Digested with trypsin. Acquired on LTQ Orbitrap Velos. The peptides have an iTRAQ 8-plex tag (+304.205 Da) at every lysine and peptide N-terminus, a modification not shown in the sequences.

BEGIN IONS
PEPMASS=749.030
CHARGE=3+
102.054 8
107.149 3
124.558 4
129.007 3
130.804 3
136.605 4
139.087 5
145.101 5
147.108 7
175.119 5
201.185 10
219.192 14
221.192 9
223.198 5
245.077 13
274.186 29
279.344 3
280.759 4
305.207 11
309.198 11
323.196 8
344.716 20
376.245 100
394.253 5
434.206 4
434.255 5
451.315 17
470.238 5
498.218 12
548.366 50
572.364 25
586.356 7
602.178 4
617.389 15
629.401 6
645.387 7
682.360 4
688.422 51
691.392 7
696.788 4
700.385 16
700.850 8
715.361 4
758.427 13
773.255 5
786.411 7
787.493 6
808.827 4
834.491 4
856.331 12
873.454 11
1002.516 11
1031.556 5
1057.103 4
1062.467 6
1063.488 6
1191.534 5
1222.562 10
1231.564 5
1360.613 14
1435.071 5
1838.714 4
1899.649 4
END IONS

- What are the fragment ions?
  451.32 [y1]; 548.37 [y2]; 715.36 [y3]; 786.41 [y4]; 376.25 [b1]; 572.36 [b3]; 758.43 [b5]; 873.45 [b6]; 1002.52 [b7]; 1231.56 [b9]; 1360.61 [b10]; 617.39 [y3-H3PO4]; 309.20 [y3-H3PO4++]; 688.42 [y4-H3PO4]; 344.72 [y4-H3PO4++]; 787.49 [y5-H3PO4]; 394.25 [y5-H3PO4++]; 1031.56 [y7-H3PO4]; 245.08 [int ED]; 498.22 [int PVGED]; 102.05 [imm E]

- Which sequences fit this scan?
    APVGEDENDEVAS[+79.9663]PK, 0.99

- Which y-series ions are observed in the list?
  y1, y2, y3 and y4.

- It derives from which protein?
  Uncharacterized protein (PTTT1_LOCUS26344, A0A8J9X340), residues 20 to 34.

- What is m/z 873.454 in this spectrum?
  m/z: 873.454 | Ion: b6 | Description: the first 6 residues (APVGED), charge 1+